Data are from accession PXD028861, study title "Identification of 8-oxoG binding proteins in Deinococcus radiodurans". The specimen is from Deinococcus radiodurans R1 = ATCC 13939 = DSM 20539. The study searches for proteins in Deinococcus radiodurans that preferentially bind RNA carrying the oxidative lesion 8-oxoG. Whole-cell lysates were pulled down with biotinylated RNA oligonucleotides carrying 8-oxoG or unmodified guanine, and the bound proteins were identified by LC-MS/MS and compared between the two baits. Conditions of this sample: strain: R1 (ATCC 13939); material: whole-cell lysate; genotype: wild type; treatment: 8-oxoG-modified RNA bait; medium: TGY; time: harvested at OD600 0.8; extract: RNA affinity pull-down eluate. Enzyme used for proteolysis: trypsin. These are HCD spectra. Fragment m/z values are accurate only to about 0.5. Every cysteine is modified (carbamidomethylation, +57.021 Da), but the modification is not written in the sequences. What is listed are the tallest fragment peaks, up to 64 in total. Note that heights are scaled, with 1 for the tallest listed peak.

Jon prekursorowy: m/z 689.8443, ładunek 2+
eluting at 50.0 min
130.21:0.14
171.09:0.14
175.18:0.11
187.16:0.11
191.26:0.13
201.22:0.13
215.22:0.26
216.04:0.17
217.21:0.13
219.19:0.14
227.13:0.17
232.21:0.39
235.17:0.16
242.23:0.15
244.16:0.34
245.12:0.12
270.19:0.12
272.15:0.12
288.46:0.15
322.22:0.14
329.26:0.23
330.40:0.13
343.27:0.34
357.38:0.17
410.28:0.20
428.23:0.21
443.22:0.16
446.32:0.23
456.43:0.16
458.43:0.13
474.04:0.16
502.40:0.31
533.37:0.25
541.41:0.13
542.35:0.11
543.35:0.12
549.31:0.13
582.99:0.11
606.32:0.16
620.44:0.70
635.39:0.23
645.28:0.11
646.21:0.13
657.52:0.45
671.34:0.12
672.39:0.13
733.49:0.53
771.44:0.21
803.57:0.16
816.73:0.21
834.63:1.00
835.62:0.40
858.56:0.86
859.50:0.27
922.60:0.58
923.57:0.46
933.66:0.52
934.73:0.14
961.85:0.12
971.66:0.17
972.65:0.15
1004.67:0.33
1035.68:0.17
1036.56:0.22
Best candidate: GTSEAVTLSSVDGR (confidence 99%)
Calculated mass: 1377.6736 Da | Error: +0.3 ppm | Explained intensity: 35% | Backbone bonds with an ion: 8 of 13 | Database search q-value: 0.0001 | Measured neutral mass: 1377.674 Da
Peak assignments: y1 +R (175.18), y2 +G (232.21), y5 +SVD (533.37), y6 +S (620.44), y7 +L (733.49), y8 +T (834.63), y9 +V (933.66), y10 +A (1004.67), y2-NH3 (215.22), y3-H2O (329.26), b5-H2O (428.23), b5 or y4 (446.32), y8 M+1 (835.62), y9 M+1 (934.73)